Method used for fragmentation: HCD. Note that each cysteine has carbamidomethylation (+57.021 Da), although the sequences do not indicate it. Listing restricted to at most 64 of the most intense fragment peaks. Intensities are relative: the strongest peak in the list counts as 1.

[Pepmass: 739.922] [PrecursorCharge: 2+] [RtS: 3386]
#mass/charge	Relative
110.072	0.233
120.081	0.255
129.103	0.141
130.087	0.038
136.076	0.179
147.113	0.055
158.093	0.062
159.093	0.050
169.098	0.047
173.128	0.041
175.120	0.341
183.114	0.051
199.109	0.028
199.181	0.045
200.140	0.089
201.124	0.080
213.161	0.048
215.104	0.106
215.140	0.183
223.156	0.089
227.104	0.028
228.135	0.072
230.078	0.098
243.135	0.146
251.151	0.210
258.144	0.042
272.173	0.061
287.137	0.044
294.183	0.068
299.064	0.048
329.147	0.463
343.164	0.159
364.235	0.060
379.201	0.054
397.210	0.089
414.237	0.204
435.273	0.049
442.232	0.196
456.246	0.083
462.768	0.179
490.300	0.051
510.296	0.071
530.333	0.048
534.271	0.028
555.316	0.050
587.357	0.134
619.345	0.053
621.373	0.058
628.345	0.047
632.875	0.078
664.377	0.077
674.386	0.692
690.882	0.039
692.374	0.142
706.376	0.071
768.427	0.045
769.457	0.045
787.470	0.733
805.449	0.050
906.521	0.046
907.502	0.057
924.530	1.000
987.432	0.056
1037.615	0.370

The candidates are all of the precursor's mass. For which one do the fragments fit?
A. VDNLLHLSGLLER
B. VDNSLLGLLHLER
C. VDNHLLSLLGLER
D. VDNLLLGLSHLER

Which one? A, VDNLLHLSGLLER. Matched b and y ion counts: 14 for A, 4 for B, 7 for C and 9 for D.

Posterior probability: 99%
Interpreted peaks:
- y1, 175.120
- y4, 530.333
- y5, 587.357
- y6, 674.386
- y7, 787.470
- y8, 924.530
- y8++, 462.768
- y9, 1037.615
- y11++, 632.875
- b2, 215.104
- b3, 329.147
- b4, 442.232
- b5, 555.316
- b6, 692.374
- y1-NH3, 158.093
- y2-NH3, 287.137
- y7-H2O, 769.457
- y8-H2O, 906.521
- y8-NH3, 907.502
- a4, 414.237
- a6, 664.377
- int LS-CO, 173.128
- int LS-H2O, 183.114
- int NL-CO, 200.140
- int LS, 201.124
- int LE-CO, 215.140
- int LH-CO, 223.156
- int NL, 228.135
- int DN, 230.078
- int LE, 243.135
- int LH, 251.151
- int LSG, 258.144
- int DNL, 343.164
- int LLH, 364.235
- int DNLL, 456.246
- immonium H, 110.072